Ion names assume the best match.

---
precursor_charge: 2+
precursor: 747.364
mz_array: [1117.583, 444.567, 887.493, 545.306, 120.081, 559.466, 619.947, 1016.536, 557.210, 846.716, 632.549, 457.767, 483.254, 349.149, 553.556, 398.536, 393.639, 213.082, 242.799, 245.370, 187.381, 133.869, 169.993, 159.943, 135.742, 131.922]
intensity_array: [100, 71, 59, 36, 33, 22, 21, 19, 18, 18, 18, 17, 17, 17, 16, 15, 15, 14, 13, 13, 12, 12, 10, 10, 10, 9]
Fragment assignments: 545.306 (y4) | 887.493 (y7 +TQL) | 1016.536 (y8 +E) | 1117.583 (y9 +T) | 120.081 (immonium F)
Rank 1: DGGFTETQLQELR
Chance of being right: 0.90
PTMs: none; Molecular formula: C63H100N18O24; Calculated mass: 1492.7158 Da; Precursor neutral mass: 1492.713 Da; Stretches of unproven order: D1-F4, T7-L9, Q10-R13

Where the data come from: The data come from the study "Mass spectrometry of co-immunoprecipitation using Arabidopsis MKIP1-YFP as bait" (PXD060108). Biological source: Arabidopsis thaliana. The enzyme used for digestion was trypsin. Instrument for these spectra: Q Exactive. Fragment m/z values are singly charged equivalents where a charge could be assigned, and as recorded otherwise.